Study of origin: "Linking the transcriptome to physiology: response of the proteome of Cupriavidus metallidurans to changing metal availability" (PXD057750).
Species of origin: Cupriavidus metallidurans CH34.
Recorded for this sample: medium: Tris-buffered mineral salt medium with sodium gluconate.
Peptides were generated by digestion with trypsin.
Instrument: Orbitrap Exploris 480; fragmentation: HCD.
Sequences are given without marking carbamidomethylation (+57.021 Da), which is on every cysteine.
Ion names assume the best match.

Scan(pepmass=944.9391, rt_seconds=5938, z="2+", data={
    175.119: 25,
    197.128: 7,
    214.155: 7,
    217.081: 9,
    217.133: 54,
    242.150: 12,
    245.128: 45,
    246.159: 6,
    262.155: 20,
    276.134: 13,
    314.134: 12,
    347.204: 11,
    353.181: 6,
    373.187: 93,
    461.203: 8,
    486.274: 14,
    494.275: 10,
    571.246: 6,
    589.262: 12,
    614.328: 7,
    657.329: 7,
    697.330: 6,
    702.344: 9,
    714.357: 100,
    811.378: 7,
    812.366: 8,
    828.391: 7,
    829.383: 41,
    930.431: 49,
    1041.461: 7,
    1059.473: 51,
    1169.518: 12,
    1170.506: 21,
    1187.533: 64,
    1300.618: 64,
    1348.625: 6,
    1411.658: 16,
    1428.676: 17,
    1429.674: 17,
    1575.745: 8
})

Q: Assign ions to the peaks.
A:
- y1, 175.119
- y2, 246.159
- y3, 347.204
- y4, 494.275
- y6, 714.357
- y7, 829.383
- y8, 930.431
- y9, 1059.473
- y10, 1187.533
- y11, 1300.618
- y12, 1428.676
- y13, 1575.745
- b2, 217.081
- b3, 314.134
- b4, 461.203
- b5, 589.262
- b6, 702.344
- y6-17, 697.330
- y7-18, 811.378
- y9-18, 1041.461
- y10-18, 1169.518
- y10-17, 1170.506
- y12-17, 1411.658
- y14-17^2, 828.391
- b5-18, 571.246
- int. QL-28, 214.155
- int. PF-28, 217.133
- int. QL, 242.150
- int. PF, 245.128
- int. FQ, 276.134
- int. PFQ, 373.187
- int. PFQL, 486.274
- int. PFQLQ, 614.328
- y12 iso1, 1429.674

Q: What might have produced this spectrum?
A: TDPFQLQETN[Deamidated]GYFTAR
Estimated probability: 0.99
Not ruled out: n/a

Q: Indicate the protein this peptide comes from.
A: Peptidase M20 dimerisation domain-containing protein (Rmet_3665, Q1LH39), residues 130 to 145.

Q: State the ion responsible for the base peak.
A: m/z 714.357 is labelled y6, which refers to the last 6 residues (GYFTAR), charge 1+.